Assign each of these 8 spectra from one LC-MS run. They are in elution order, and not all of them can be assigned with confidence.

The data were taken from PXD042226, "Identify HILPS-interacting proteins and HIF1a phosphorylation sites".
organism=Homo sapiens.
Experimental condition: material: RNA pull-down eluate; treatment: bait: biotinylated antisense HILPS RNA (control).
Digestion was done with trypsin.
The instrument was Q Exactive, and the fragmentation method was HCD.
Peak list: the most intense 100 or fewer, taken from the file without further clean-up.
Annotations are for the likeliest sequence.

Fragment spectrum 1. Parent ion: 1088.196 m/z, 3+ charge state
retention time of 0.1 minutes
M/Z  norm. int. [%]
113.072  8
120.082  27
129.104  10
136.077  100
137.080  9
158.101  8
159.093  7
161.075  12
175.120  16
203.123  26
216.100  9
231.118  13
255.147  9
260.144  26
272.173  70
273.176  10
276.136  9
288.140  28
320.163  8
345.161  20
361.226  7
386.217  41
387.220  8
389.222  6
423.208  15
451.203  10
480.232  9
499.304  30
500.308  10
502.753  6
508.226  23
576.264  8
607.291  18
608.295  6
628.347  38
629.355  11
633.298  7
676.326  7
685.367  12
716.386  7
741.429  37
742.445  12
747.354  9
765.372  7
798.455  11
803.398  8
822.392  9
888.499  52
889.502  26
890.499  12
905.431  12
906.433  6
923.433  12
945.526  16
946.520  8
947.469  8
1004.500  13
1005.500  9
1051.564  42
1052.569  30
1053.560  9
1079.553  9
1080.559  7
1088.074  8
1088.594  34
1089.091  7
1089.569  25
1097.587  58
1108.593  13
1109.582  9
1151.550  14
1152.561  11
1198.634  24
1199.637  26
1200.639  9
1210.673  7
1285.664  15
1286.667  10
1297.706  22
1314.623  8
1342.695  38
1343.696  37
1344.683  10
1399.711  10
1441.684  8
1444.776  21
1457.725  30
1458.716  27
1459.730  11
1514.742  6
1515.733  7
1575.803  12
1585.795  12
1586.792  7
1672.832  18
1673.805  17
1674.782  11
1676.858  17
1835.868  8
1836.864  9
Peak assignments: 175.120 [y1]; 272.173 [y2]; 386.217 [y3]; 499.304 [y4]; 628.347 [y5]; 741.429 [y6]; 888.499 [y7]; 1051.564 [y8]; 1198.634 [y9]; 1285.664 [y10]; 1342.695 [y11]; 1457.725 [y12]; 1585.795 [y13]; 1835.868 [y15]; 288.140 [b2]; 345.161 [b3]; 508.226 [b4]; 607.291 [b5]; 765.372 [b7]; 822.392 [b8]; 923.433 [b9]; 1151.550 [b11]; 1314.623 [b12]; 255.147 [y2-17]; 676.326 [b6-18]; 747.354 [b7-18]; 905.431 [b9-18]; 1004.500 [b10-18]; 161.075 [a1]; 260.144 [a2]; 480.232 [a4]; 216.100 [SQ internal]; 320.163 [VGY internal]; 120.082 [F immonium]; 136.077 [Y immonium]; 137.080 [Y immonium isotope]; 273.176 [y2 isotope]; 387.220 [y3 isotope]; 500.308 [y4 isotope]; 608.295 [b5 isotope]; 629.355 [y5 isotope]; 889.502 [y7 isotope]; 890.499 [y7 2nd isotope]; 906.433 [b9-18 isotope]; 1005.500 [b10-18 isotope]; 1052.569 [y8 isotope]; 1152.561 [b11 isotope]; 1199.637 [y9 isotope]; 1200.639 [y9 2nd isotope]; 1286.667 [y10 isotope]; 1343.696 [y11 isotope]; 1458.716 [y12 isotope]; 1459.730 [y12 2nd isotope]; 1586.792 [y13 isotope]; 1836.864 [y15 isotope]
Rank 1: (cam)-MVGYVSAGTVEYLYSQDGSFYFLELNPR
Match probability: 0.35
Could also be: M(cam)VGYVSAGTVEYLYSQDGSFYFLELNPR 0.20; another sequence or form 0.45
The doubt is over which residue is modified.

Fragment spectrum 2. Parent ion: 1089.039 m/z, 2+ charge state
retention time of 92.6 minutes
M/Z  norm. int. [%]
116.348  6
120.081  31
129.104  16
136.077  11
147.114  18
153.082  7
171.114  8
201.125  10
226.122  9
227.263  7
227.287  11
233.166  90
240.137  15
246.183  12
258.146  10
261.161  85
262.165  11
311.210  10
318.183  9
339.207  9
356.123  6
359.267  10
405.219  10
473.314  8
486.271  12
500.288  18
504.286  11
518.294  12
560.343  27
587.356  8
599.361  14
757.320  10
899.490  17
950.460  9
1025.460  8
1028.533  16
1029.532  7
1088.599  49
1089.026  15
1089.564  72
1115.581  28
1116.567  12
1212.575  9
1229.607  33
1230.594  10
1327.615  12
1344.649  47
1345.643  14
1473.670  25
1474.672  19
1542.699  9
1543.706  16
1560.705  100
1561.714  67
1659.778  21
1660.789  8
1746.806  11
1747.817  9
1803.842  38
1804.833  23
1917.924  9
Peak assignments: 147.114 [y1]; 246.183 [y2]; 359.267 [y3]; 473.314 [y4]; 560.343 [y5]; 899.490 [y8]; 1028.533 [y9]; 1115.581 [y10]; 1229.607 [y11]; 1344.649 [y12]; 1473.670 [y13]; 1560.705 [y14]; 1659.778 [y15]; 1746.806 [y16]; 1803.842 [y17]; 261.161 [b2]; 518.294 [b5]; 129.104 [y1-18]; 1212.575 [y11-17]; 1327.615 [y12-17]; 1542.699 [y14-18]; 1543.706 [y14-17]; 950.460 [y18-17^2+]; 500.288 [b5-18]; 599.361 [b6-18]; 233.166 [a2]; 171.114 [IG internal]; 201.125 [IS internal]; 240.137 [IGS-18 internal]; 258.146 [IGS internal]; 120.081 [F immonium]; 262.165 [b2 isotope]; 1029.532 [y9 isotope]; 1345.643 [y12 isotope]; 1474.672 [y13 isotope]; 1561.714 [y14 isotope]; 1660.789 [y15 isotope]; 1747.817 [y16 isotope]; 1804.833 [y17 isotope]
Rank 1: FIIGSVSEDNSED(-h2o)EISNLVK
Match probability: 0.70
Could also be: FIIGSVSEDNSEDE(-h2o)ISNLVK 0.15; another sequence or form 0.15
The doubt is over which residue is modified.
Organism: Homo sapiens

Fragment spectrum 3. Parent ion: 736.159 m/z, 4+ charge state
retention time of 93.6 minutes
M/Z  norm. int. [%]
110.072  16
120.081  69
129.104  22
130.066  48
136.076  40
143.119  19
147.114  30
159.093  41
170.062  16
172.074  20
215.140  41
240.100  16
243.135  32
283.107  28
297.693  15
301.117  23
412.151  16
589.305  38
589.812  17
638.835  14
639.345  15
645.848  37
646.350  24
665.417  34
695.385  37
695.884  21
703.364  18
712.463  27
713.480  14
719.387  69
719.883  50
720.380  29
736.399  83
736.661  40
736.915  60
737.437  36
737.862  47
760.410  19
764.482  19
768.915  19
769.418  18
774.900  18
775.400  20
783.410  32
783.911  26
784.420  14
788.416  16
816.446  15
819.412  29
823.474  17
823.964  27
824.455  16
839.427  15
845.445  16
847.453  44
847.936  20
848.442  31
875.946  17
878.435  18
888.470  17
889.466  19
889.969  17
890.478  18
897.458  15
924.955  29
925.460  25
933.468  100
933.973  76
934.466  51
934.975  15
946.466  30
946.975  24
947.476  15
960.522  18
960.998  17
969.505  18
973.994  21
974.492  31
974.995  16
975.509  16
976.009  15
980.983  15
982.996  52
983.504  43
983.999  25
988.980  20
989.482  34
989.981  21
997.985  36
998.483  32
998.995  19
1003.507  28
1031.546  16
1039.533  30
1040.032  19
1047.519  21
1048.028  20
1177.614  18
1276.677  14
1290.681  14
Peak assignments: nothing assigned
Rank 1: no reliable match

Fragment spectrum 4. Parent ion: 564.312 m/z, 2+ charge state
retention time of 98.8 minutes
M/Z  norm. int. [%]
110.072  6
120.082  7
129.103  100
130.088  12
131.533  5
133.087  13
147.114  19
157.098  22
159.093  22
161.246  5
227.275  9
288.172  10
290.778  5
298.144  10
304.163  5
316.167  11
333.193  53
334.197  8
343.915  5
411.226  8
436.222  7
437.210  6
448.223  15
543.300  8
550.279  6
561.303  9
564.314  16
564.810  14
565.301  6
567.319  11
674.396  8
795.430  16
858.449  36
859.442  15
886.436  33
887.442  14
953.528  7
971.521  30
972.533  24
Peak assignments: 147.114 [y1]; 333.193 [y2]; 448.223 [y3]; 561.303 [y4]; 674.396 [y5]; 858.449 [y7]; 971.521 [y8]; 157.098 [b2]; 567.319 [b6]; 795.430 [b8]; 130.088 [y1-17]; 316.167 [y2-17]; 543.300 [y4-18]; 953.528 [y8-18]; 436.222 [b5-18]; 129.103 [a2]; 564.314 [precursor^2+]; 298.144 [ISD(-h2o) internal]; 411.226 [ISD(-h2o)I internal]; 159.093 [W immonium]; 334.197 [y2 isotope]; 972.533 [y8 isotope]
Rank 1: GVISD(-h2o)ILDWK
Match probability: 0.70
Could also be: GVIS(-h2o)DILDWK 0.20
The doubt is over which residue is modified.
Organism: Homo sapiens

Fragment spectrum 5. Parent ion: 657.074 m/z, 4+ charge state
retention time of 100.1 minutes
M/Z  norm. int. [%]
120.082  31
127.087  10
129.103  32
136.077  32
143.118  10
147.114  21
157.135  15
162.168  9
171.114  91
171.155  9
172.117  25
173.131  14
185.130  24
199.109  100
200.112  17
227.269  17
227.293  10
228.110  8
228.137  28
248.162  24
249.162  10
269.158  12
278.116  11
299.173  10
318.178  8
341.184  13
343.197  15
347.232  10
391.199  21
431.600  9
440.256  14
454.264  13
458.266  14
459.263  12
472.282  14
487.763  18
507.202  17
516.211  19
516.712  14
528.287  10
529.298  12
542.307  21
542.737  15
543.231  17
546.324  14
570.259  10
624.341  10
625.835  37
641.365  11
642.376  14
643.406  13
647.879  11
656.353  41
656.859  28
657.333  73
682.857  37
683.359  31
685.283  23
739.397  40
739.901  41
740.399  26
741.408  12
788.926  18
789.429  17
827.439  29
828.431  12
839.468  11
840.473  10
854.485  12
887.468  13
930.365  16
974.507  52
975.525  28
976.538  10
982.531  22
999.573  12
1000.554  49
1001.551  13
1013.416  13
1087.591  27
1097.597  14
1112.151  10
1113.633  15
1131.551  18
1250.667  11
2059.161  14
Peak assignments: 147.114 [y1]; 248.162 [y2]; 347.232 [y3]; 546.324 [y5]; 827.439 [y7]; 974.507 [y8]; 487.763 [y8^2+]; 1087.591 [y9]; 1250.667 [y10]; 625.835 [y10^2+]; 682.857 [y11^2+]; 739.397 [y12^2+]; 788.926 [y13^2+]; 839.468 [y14^2+]; 129.103 [y1-18]; 458.266 [y4-17]; 529.298 [y5-17]; 887.468 [y15-18^2+]; 570.259 [b5-18]; 685.283 [b6-18]; 930.365 [b8-18]; 516.211 [b9-18^2+]; 299.173 [AQV internal]; 391.199 [LNY internal]; 120.082 [F immonium]; 136.077 [Y immonium]; 516.712 [b9-18^2+ isotope]; 683.359 [y11^2+ isotope]; 739.901 [y12^2+ isotope]; 740.399 [y12^2+ 2nd isotope]; 789.429 [y13^2+ isotope]
Rank 1: EENKSDMNTVLNYIFSH(cam)AQVTK
Match probability: 0.75
Could also be: another sequence or form 0.25

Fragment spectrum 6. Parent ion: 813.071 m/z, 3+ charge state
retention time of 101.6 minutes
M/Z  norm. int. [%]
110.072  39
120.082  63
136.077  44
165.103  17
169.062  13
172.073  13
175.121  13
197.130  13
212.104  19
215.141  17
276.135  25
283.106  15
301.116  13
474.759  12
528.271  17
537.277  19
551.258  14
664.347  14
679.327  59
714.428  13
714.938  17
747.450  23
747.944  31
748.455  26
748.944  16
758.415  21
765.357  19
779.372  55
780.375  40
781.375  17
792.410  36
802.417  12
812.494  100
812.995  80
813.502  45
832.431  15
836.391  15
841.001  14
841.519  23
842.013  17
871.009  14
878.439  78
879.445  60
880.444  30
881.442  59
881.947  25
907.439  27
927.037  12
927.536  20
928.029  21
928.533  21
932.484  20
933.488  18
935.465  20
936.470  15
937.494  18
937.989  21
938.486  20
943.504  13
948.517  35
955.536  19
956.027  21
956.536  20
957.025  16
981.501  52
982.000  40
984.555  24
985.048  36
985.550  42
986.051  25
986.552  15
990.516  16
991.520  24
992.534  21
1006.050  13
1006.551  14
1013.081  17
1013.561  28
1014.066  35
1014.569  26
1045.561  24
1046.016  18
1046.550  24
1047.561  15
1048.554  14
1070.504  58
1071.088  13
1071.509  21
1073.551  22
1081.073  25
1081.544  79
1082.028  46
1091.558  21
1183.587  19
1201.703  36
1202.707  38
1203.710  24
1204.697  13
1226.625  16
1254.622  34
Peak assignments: 175.121 [y1]; 679.327 [y5]; 792.410 [y6]; 907.439 [y7]; 1070.504 [y8]; 1183.587 [y9]; 832.431 [b7]; 990.516 [b9]; 1091.558 [b10]; 1254.622 [b11]; 1073.551 [b10-18]; 537.277 [b10-18^2+]; 1226.625 [a11]; 120.082 [F immonium]; 136.077 [Y immonium]; 1071.509 [y8 isotope]
Rank 1: RFQ(deam)AQSLGTTYIYDIPEMFR
Match probability: 0.50
Could also be: RFQAQ(deam)SLGTTYIYDIPEMFR 0.45
The doubt is over which residue is modified.
Organism: Homo sapiens

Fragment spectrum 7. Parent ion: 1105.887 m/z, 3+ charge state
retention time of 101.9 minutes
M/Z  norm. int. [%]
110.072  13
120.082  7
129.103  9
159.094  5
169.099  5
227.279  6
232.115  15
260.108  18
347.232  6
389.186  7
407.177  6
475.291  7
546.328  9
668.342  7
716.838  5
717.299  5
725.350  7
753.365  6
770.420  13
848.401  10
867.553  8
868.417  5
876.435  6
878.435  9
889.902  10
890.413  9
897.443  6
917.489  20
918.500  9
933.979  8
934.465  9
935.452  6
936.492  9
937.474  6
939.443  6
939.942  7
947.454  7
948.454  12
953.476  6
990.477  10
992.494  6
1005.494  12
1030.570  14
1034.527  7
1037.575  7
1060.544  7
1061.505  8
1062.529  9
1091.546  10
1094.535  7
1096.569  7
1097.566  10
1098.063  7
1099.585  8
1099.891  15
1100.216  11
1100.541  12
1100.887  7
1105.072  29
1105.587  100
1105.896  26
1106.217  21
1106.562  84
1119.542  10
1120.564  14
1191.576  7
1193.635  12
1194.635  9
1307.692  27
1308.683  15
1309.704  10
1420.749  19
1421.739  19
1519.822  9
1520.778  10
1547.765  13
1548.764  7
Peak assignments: 347.232 [y3]; 475.291 [y4]; 546.328 [y5]; 770.420 [y7]; 917.489 [y8]; 1030.570 [y9]; 1193.635 [y10]; 1307.692 [y11]; 1420.749 [y12]; 1519.822 [y13]; 1034.527 [y18^2+]; 260.108 [b2]; 407.177 [b3]; 876.435 [b7]; 1005.494 [b8]; 1119.542 [b9]; 725.350 [b12^2+]; 1061.505 [b18^2+]; 129.103 [y1-18]; 716.838 [b12-17^2+]; 889.902 [b15-17^2+]; 939.443 [b16-17^2+]; 232.115 [a2]; 1099.891 [precursor-17^3+]; 110.072 [H immonium]; 120.082 [F immonium]; 918.500 [y8 isotope]; 939.942 [b16-17^2+ isotope]; 1100.216 [precursor-17^3+ isotope]; 1100.541 [precursor-17^3+ 2nd isotope]; 1194.635 [y10 isotope]
Rank 1: C(cam)VFALREENKSDMNTVLNYIFSHAQVTK via the M+1 peak
Match probability: 0.85
Could also be: C(cam)VFALREENKSDMN(deam)TVLNYIFSHAQVTK 0.15
The 1 Da shift has two readings: isotope or deamidation.
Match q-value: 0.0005
Organism: Homo sapiens

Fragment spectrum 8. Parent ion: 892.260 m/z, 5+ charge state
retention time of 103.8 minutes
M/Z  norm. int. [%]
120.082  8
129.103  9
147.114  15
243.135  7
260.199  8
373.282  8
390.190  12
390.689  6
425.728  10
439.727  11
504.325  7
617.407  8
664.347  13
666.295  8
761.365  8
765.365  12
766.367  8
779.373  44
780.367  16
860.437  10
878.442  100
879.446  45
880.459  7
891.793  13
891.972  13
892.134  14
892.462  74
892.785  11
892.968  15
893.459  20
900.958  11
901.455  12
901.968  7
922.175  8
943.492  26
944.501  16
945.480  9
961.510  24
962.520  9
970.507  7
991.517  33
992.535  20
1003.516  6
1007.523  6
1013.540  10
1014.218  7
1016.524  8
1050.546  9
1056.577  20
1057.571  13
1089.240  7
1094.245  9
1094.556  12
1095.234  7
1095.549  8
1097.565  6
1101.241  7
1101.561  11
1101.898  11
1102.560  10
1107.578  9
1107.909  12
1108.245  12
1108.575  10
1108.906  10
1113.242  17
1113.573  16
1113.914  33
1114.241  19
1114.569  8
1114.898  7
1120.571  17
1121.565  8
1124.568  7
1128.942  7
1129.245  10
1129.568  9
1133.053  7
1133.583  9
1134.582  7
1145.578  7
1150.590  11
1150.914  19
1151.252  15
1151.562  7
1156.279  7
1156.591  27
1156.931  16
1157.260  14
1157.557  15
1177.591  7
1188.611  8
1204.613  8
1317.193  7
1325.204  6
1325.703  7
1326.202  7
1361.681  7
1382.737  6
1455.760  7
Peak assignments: 147.114 [y1]; 260.199 [y2]; 373.282 [y3]; 504.325 [y4]; 617.407 [y5]; 943.492 [y8]; 1056.577 [y9]; 900.958 [y16^2+]; 1325.204 [y24^2+]; 970.507 [y26^3+]; 1094.245 [y29^3+]; 1113.242 [y30^3+]; 1156.279 [y31^3+]; 664.347 [b6]; 779.373 [b7]; 390.190 [b7^2+]; 878.442 [b8]; 439.727 [b8^2+]; 991.517 [b9]; 1120.571 [b10]; 1177.591 [b11]; 1204.613 [b33^3+]; 129.103 [y1-18]; 1124.568 [y20-17^2+]; 1188.611 [y21-17^2+]; 761.365 [b7-18]; 860.437 [b8-18]; 243.135 [LE internal]; 120.082 [F immonium]; 390.689 [b7^2+ isotope]; 879.446 [b8 isotope]; 901.455 [y16^2+ isotope]; 944.501 [y8 isotope]; 1113.573 [y30^3+ isotope]; 1113.914 [y30^3+ 2nd isotope]; 1114.241 [y30^3+ 3rd isotope]; 1121.565 [b10 isotope]; 1325.703 [y24^2+ isotope]; 1326.202 [y24^2+ 2nd isotope]
Rank 1: LGEHNIDVLEGNEQFINAAKIITHPNFNGNTLD(-h2o)NDIMLIK
Match probability: 0.30
Could also be: another sequence or form 0.70